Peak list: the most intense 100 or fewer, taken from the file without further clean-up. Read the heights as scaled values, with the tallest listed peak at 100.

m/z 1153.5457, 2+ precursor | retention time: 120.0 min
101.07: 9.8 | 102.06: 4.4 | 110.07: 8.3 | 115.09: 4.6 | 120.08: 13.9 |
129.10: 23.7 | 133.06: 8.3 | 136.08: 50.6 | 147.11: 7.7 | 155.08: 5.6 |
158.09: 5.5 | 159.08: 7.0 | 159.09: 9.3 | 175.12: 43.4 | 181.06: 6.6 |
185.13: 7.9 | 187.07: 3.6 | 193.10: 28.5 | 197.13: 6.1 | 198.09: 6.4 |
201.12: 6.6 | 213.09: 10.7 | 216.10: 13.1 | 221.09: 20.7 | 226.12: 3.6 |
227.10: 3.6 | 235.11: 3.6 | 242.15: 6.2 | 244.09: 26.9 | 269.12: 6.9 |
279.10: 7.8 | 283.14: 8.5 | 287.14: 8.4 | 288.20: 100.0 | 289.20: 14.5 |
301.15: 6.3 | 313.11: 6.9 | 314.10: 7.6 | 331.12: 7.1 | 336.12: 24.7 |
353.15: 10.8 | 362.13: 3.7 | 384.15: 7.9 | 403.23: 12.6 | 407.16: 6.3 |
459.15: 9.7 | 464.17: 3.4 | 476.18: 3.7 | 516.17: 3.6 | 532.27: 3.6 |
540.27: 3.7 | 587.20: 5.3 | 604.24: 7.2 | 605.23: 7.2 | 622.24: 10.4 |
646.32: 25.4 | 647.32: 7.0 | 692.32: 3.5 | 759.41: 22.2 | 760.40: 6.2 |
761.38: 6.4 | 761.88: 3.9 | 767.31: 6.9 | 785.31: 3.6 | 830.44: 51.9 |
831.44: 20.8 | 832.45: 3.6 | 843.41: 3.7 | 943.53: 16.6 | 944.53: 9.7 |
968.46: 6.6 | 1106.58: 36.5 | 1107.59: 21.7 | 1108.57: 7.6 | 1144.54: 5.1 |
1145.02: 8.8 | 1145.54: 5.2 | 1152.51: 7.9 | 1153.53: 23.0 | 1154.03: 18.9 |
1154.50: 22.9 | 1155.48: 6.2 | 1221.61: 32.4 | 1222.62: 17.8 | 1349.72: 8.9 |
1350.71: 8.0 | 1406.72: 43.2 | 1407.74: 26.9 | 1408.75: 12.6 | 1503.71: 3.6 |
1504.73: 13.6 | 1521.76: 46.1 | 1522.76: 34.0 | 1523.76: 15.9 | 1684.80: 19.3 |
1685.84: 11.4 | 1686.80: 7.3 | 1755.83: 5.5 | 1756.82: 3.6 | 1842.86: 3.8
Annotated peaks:
immonium Q 101.07
immonium E 102.06
immonium Y 136.08
y1-NH3 158.09
SA internal 159.08
y1 175.12
IA internal 185.13
a2 193.10
QS-H2O internal 198.09
QS internal 216.10
b2 221.09
AY internal 235.11
DQ internal 244.09
QSA-H2O internal 269.12
YD internal 279.10
QSA internal 287.14
y2 288.20
y2 iso1 289.20
DGK internal 301.15
DQS-H2O internal 313.11
DQS internal 331.12
b3 336.12
y3 403.23
YDQ internal 407.16
b4 464.17
y4 532.27
b6-H2O 604.24
b6-NH3 605.23
b6 622.24
y5 646.32
y5 iso1 647.32
y6 759.41
y13(2+) 761.38
y13(2+) iso1 761.88
b7-H2O 767.31
b7 785.31
y7 830.44
y7 iso1 831.44
y7 iso2 832.45
y8 943.53
y8 iso1 944.53
y9 1106.58
y9 iso1 1107.59
p-H2O(2+) 1144.54
p-NH3(2+) 1145.02
p(2+) 1153.53
p(2+) iso1 1154.03
y10 1221.61
y10 iso1 1222.62
y11 1349.72
y11 iso1 1350.71
y12 1406.72
y12 iso1 1407.74
y12 iso2 1408.75
y13-NH3 1504.73
y13 1521.76
y13 iso1 1522.76
y13 iso2 1523.76
y14 1684.80
y15 1755.83
y15 iso1 1756.82
y16 1842.86
Top hit: GYDQSAYDGKDYIALNEDLR
Confidence: good
Mods: none
Formula: C100H148N26O37
Precursor mass error: +11.7 ppm
Bond coverage: 18 of 19
Residues the ladder does not order: G1-Y2

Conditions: Organism of origin: Homo sapiens. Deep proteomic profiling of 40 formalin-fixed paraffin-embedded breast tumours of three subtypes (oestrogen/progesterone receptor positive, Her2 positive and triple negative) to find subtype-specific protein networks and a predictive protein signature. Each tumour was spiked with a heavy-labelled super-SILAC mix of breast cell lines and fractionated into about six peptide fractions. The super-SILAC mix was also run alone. Conditions of this sample: material: breast tumour tissue (FFPE) spiked with super-SILAC mix. The technique used to fragment the peptides was HCD.